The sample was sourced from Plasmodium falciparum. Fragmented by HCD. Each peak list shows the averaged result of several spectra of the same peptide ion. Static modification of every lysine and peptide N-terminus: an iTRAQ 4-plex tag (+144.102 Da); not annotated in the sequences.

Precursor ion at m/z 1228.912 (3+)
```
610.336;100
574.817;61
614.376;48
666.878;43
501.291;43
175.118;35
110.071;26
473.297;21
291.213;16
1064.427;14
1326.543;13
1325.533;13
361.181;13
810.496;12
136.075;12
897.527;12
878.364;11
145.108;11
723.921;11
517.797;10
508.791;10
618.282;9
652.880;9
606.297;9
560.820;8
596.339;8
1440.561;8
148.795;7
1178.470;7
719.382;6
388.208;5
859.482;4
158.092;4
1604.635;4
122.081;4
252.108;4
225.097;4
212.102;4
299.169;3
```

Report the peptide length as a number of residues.
The peptide has 31 residues.

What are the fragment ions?
175.118 y1, 361.181 y3, 618.282 y5, 878.364 y7, 1064.427 y9, 1178.470 y10, 1325.533 y11, 1440.561 y12, 388.208 b2, 501.291 b3, 614.376 b4, 810.496 b6, 897.527 b7, 517.797 b8 2+, 574.817 b9 2+, 610.336 b10 2+, 666.878 b11 2+, 158.092 y1-NH3, 508.791 b8-H2O 2+, 473.297 a3, 225.097 int SH, 252.108 int HN, 299.169 int NAL, 606.297 int PVSHNA, 110.071 imm. H, 136.075 imm. Y, 145.108 tag ion, 1326.543 y11 isotope

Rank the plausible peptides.
1. WGLLPVSHNALLVGDMAYYDFNGEMEQEADR | 0.99

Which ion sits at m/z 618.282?
m/z 618.282 is labelled y5, which refers to the last 5 residues (QEADR), charge 1+.

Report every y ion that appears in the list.
y1, y3, y5, y7, y9, y10, y11 and y12.

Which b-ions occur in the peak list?
b2, b3, b4, b6, b7, b8, b9, b10 and b11.